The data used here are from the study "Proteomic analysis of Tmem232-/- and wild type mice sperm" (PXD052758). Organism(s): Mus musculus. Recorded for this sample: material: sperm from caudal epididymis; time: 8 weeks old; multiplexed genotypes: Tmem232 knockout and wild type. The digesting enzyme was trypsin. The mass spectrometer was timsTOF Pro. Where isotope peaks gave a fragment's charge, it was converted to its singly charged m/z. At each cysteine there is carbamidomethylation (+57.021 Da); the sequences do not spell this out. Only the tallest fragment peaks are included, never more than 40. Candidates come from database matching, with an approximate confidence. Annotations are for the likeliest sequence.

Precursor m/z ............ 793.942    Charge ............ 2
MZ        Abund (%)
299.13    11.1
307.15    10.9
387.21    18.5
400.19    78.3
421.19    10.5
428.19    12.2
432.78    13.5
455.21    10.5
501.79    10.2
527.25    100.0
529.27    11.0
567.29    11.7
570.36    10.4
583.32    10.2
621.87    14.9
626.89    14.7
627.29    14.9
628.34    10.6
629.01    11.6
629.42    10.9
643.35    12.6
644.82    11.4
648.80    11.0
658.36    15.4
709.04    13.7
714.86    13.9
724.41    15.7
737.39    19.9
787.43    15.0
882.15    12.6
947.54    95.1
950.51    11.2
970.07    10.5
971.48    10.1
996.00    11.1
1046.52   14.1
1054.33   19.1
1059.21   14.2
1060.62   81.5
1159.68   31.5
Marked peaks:
y2	307.15
y4	567.29
y8	947.54
y9	1060.62
y10	1159.68
b4	428.19
b5	527.25
b7	737.39
a4	400.19
internal LFC	421.19
Call: [+26.0157]-SAGWVIPIGLLFCK
Confidence in the match: 40%